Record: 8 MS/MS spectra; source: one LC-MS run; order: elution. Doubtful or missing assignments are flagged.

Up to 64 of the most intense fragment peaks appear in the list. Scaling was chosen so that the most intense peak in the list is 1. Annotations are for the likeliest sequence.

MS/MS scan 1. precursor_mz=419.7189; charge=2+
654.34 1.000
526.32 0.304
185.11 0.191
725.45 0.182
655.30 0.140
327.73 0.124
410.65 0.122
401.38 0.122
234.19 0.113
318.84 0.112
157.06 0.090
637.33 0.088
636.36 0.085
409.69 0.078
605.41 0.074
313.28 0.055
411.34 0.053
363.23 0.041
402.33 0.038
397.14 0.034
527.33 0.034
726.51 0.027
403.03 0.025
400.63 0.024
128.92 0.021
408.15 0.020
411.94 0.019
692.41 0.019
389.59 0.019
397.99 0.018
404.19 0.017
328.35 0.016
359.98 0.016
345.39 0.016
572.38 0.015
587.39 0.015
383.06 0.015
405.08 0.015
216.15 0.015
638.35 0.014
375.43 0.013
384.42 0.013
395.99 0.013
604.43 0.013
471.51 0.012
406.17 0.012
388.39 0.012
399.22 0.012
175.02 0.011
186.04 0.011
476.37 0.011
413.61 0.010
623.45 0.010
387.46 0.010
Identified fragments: 157.06 -> a2, 185.11 -> b2, 234.19 -> y2, 313.28 -> b3, 318.84 -> y5-H2O++, 327.73 -> y5++, 363.23 -> y3, 410.65 -> precursor-H2O++, 526.32 -> y4, 527.33 -> y4 M+1, 605.41 -> b5, 636.36 -> y5-H2O, 637.33 -> y5-NH3, 638.35 -> y5-NH3 M+1, 654.34 -> y5, 655.30 -> y5 M+1, 725.45 -> y6, 726.51 -> y6 M+1
Potential peptides:
1. LAQYESK: fairly confident
Monoisotopic mass: 837.4232 Da
Precursor error: +0.0 ppm
Explained intensity: 78%

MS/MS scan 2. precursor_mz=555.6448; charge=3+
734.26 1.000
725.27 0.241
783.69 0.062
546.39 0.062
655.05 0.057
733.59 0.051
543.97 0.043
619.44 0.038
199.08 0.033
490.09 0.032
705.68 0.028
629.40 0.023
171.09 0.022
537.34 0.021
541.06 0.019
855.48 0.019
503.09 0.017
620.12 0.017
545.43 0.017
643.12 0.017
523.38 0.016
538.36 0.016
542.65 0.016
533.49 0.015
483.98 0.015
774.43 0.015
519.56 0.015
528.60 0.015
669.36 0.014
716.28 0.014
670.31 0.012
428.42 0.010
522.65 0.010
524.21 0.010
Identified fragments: 171.09 -> a2, 199.08 -> b2, 490.09 -> y8++, 619.44 -> y11++, 655.05 -> y12++, 705.68 -> y13++, 725.27 -> y14-H2O++ or y14-NH3++, 734.26 -> y14++, 783.69 -> y15++
Potential peptides:
1. VVGTAGSDEKVAYLKK: fairly confident
Monoisotopic mass: 1663.9145 Da
Precursor error: -1.1 ppm
Explained intensity: 75%
Protein: Prostaglandin reductase 1 (Ptgr1, Q91YR9)
Location: 169-184

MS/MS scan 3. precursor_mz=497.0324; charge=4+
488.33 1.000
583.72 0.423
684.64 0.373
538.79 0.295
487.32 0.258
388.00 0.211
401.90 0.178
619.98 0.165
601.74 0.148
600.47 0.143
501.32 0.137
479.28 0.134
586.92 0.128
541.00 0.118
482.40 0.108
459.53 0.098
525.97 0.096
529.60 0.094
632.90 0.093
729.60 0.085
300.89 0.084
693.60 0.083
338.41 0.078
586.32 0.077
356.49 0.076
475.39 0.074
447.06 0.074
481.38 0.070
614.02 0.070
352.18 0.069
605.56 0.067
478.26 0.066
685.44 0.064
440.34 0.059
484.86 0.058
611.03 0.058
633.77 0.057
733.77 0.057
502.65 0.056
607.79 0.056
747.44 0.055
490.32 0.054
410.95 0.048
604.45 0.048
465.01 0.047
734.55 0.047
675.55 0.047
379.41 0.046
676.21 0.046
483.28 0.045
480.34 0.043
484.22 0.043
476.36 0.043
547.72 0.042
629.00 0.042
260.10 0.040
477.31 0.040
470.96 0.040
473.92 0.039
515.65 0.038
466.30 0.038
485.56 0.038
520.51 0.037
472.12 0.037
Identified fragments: 260.10 -> y2, 300.89 -> y5++, 482.40 -> y8++, 501.32 -> y4, 525.97 -> y9++, 541.00 -> y14+++, 583.72 -> y10++, 600.47 -> y5, 619.98 -> b11-H2O++, 632.90 -> y11++, 684.64 -> b12-H2O++, 693.60 -> b12++, 729.60 -> y6
Potential peptides:
1. EVHKQVVDSAYEVIKLK: confident
Monoisotopic mass: 1984.0993 Da
Precursor error: +0.6 ppm
Explained intensity: 29%
Protein: L-lactate dehydrogenase A chain (Ldha, P06151)
Location: 229-245

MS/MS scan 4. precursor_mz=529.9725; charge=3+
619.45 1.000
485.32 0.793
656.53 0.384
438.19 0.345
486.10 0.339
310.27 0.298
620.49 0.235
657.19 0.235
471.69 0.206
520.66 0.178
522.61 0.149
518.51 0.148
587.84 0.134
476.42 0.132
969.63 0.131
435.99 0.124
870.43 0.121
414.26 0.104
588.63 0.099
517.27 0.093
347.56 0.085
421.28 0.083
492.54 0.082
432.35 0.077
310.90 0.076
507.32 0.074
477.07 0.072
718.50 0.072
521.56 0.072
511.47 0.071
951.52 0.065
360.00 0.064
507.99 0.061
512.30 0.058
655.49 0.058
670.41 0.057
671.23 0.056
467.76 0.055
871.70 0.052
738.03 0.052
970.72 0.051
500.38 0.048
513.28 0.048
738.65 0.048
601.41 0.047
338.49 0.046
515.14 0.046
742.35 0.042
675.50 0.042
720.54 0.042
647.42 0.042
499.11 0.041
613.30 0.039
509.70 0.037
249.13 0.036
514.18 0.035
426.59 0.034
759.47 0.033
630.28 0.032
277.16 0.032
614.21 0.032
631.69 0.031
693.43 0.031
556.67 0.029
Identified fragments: 277.16 -> b2, 310.27 -> y5++, 414.26 -> b3, 421.28 -> y3, 435.99 -> b7++, 438.19 -> y11+++, 476.42 -> b8-H2O++, 485.32 -> b8++, 492.54 -> y12+++, 587.84 -> y10++, 601.41 -> y5-H2O, 619.45 -> y5, 620.49 -> y5 M+1, 655.49 -> b5, 656.53 -> y11++, 718.50 -> y6, 738.03 -> y12++, 742.35 -> b6, 870.43 -> b7, 969.63 -> b8, 970.72 -> b8 M+1
Potential peptides:
1. IYHLQSKVPTFVR: confident
Monoisotopic mass: 1586.8933 Da
Precursor error: +1.5 ppm
Explained intensity: 57%
Protein: Phosphatidylinositol transfer protein alpha isoform (Pitpna, P53810)
Location: 62-74

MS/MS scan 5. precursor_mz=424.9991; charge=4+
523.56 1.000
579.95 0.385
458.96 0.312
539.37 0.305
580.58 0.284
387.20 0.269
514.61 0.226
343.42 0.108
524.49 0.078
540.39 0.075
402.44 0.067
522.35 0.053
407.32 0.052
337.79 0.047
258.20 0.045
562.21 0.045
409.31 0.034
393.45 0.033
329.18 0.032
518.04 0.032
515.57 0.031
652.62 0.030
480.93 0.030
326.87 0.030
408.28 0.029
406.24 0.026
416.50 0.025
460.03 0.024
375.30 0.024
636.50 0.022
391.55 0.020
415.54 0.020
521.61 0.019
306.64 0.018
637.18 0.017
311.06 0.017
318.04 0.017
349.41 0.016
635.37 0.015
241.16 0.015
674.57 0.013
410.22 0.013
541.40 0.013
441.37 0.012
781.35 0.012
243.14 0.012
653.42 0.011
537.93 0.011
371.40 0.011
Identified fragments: 387.20 -> b6++ or y10+++, 458.96 -> y4, 460.03 -> y4 M+1, 514.61 -> y13+++, 522.35 -> b4-NH3, 539.37 -> b4, 540.39 -> b4 M+1, 579.95 -> y10++
Potential peptides:
1. RLLRFSSQIHNLGR: leaning

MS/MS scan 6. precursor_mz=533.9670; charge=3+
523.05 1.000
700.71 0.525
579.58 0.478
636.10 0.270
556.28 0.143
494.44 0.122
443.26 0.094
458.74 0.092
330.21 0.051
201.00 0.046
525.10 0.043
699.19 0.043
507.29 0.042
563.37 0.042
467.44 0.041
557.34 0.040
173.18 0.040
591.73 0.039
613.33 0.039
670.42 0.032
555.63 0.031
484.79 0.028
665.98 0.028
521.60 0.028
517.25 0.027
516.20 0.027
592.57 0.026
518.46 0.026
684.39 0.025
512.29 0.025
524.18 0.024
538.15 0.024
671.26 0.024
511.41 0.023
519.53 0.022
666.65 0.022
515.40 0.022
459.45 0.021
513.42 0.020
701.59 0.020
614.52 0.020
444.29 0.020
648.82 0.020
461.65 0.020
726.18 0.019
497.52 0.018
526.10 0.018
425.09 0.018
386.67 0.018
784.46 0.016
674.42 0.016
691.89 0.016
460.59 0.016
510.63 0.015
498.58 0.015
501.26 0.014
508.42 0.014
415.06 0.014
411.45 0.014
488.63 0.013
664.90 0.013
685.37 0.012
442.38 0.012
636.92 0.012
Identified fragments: 173.18 -> a2, 330.21 -> b3, 443.26 -> b4, 444.29 -> b4 M+1, 458.74 -> y8++, 494.44 -> y9++, 523.05 -> y10++, 556.28 -> b5, 557.34 -> b5 M+1, 579.58 -> y11++, 613.33 -> b6, 614.52 -> b6 M+1, 636.10 -> y12++, 684.39 -> b7, 685.37 -> b7 M+1, 700.71 -> y13++
Potential peptides:
1. SLEIIGAPFSKGQPR: confident
Monoisotopic mass: 1598.8780 Da
Precursor error: +0.7 ppm
Explained intensity: 73%
Protein: Arginase-1 (Arg1, Q61176)
Location: 7-21

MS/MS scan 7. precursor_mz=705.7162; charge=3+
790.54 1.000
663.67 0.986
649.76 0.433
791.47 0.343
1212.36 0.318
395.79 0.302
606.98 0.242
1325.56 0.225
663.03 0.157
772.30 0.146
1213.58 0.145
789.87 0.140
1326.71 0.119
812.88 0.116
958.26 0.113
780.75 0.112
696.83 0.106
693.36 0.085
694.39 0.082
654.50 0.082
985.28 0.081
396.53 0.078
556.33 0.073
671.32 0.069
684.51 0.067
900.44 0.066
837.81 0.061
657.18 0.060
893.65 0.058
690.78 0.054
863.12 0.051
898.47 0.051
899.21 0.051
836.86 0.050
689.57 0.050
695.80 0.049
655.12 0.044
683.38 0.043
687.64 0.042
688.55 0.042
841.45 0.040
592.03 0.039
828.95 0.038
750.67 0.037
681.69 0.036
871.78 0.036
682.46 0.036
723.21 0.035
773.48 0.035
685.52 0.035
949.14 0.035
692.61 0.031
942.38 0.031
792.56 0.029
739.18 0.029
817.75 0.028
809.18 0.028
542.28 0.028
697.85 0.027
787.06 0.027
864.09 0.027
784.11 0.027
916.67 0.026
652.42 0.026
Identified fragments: 395.79 -> y7++, 556.33 -> b5, 606.98 -> b11++, 654.50 -> b12-H2O++, 663.67 -> b12++, 671.32 -> b6, 693.36 -> y6, 772.30 -> y7-H2O or y14-NH3++, 780.75 -> y14++, 790.54 -> y7, 791.47 -> y7 M+1, 836.86 -> y15++, 841.45 -> b8, 893.65 -> y16++, 958.26 -> y17++, 985.28 -> b18++, 1212.36 -> b11, 1325.56 -> b12, 1326.71 -> b12 M+1
Potential peptides:
1. AEELLDGIQDKIPTFQGLK: confident
Monoisotopic mass: 2114.1259 Da
Precursor error: +0.4 ppm
Explained intensity: 62%
Protein: N-acetylneuraminate lyase (Npl, Q9DCJ9)
Location: 155-173

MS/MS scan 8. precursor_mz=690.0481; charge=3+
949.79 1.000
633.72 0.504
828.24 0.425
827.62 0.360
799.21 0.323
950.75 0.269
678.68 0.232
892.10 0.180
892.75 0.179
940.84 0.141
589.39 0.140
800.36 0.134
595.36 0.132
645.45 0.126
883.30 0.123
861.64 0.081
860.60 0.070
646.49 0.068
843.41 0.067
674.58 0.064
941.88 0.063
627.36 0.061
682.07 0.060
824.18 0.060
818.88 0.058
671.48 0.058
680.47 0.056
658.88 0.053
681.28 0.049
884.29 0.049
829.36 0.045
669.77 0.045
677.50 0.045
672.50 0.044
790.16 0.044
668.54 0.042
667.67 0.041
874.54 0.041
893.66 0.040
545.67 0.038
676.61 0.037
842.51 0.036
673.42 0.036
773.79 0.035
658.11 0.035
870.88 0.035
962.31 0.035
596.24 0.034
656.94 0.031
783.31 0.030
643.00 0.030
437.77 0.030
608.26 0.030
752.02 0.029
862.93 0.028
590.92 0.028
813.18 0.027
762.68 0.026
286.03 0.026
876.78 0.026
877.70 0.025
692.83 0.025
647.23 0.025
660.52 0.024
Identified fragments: 286.03 -> b3, 589.39 -> y16-H2O+++ or y16-NH3+++, 595.36 -> y16+++, 633.72 -> y17+++, 799.21 -> y14++, 827.62 -> y15++, 842.51 -> y7-H2O, 860.60 -> y7, 883.30 -> y16-H2O++ or y16-NH3++, 892.10 -> y16++, 940.84 -> y17-H2O++ or y17-NH3++, 949.79 -> y17++
Potential peptides:
1. GIDEGPDGLKLISDIIREK: confident
Monoisotopic mass: 2067.1212 Da
Precursor error: +0.6 ppm
Explained intensity: 48%
Protein: Glycerol-3-phosphate dehydrogenase 1-like protein (Gpd1l, Q3ULJ0)
Location: 123-141

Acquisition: Sample organism: Mus musculus. Proteins were subjected to digestion with trypsin. What were the spectra measured on? LTQ Orbitrap. Fragment m/z values are accurate only to about 0.5.